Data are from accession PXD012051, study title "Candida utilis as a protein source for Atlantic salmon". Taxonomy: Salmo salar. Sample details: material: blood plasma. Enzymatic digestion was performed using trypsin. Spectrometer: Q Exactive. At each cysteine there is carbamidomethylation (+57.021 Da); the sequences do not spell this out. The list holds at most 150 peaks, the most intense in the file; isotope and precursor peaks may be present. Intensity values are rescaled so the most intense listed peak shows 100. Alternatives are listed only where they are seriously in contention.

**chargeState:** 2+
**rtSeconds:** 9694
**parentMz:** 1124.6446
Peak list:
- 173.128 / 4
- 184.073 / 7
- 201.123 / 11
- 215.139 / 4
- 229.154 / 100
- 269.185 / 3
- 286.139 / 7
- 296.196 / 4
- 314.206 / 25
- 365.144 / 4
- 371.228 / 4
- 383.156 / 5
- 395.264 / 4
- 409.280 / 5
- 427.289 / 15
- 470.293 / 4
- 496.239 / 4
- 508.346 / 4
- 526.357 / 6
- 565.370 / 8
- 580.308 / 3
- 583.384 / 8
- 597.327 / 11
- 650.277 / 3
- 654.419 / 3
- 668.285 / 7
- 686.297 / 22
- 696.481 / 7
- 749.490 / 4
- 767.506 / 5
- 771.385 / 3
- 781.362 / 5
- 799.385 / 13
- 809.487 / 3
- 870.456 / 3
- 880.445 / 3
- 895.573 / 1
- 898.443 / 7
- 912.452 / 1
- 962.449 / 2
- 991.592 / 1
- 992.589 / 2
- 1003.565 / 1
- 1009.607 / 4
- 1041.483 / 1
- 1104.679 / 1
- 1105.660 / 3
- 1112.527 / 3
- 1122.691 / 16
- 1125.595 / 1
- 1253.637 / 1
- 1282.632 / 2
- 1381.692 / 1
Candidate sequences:
#1 SLILVGLAQNLPDSTLGDLVPL (0.90)
Modified residues: none | Elemental formula: C102H174N24O32 | Monoisotopic mass: 2247.2726 Da | Explained intensity: 64% | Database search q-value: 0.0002 | Precursor neutral mass: 2247.275 Da
Ions assigned:
- 173.128: a2
- 201.123: b2
- 215.139: TL internal
- 229.154: y2
- 286.139: LGD internal
- 296.196: b3-H2O
- 314.206: b3
- 409.280: b4-H2O
- 427.289: b4
- 508.346: b5-H2O
- 526.357: b5
- 565.370: b6-H2O
- 583.384: b6
- 749.490: b8-H2O
- 767.506: b8
- 809.487: y8-H2O
- 895.573: b9
- 991.592: b10-H2O
- 992.589: b10-NH3
- 1009.607: b10
- 1104.679: b11-H2O
- 1105.660: b11-NH3
- 1122.691: b11